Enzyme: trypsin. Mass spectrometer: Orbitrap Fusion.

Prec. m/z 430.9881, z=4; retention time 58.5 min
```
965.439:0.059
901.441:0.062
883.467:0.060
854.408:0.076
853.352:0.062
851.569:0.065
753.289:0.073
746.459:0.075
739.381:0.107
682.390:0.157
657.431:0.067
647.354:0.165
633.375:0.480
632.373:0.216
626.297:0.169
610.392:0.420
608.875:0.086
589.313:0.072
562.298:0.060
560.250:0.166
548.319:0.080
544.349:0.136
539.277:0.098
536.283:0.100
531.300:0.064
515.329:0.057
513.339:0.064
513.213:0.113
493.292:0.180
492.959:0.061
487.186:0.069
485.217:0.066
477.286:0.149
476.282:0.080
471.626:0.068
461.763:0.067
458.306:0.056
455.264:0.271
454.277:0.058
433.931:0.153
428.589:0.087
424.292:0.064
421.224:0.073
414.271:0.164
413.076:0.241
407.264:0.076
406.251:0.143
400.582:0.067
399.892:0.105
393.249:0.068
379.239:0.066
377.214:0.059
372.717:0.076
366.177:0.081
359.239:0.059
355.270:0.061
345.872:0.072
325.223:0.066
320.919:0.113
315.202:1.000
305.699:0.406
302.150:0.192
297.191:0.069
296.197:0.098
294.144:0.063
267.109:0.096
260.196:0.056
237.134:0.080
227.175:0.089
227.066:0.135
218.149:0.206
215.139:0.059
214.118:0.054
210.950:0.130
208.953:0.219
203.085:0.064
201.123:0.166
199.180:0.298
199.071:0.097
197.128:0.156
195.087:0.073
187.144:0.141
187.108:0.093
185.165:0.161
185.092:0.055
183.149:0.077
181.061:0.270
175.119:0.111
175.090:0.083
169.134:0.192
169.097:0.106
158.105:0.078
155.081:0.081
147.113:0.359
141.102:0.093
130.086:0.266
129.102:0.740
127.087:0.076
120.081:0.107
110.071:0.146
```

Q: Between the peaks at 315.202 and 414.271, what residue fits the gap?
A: The residue mass of valine (V) is 99.068, which matches the gap of 99.069.

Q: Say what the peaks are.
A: 110.071 (immonium H) | 129.102 (y1-H2O) | 130.086 (y1-NH3) | 147.113 (y1) | 158.105 (y3++) | 201.123 (y2-NH3) | 218.149 (y2) | 227.066 (b2-H2O) | 296.197 (int(PVV)) | 297.191 (y3-H2O) | 305.699 (y6++) | 315.202 (y3) | 325.223 (int(KPV)) | 366.177 (int(EHV)) | 393.249 (int(PVVP)) | 406.251 (y11+++) | 414.271 (y4) | 424.292 (int(KPVV)) | 455.264 (y12+++) | 487.186 (b4-H2O) | 492.959 (y13+++) | 513.213 (int(M(+15.99)EHV)) | 513.339 (y5) | 531.300 (y14+++) | 544.349 (y10++) | 608.875 (y11++) | 610.392 (y6) | 682.390 (y12++) | 753.289 (b6-H2O) | 851.569 (y8) | 965.439 (b8-H2O)

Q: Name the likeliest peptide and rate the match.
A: EDLM(+15.99)EHVIKPVVPAK
Conf.: 0.99

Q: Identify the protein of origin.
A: S-adenosylmethionine synthase (METM, A8HYU5), residues 211 to 225.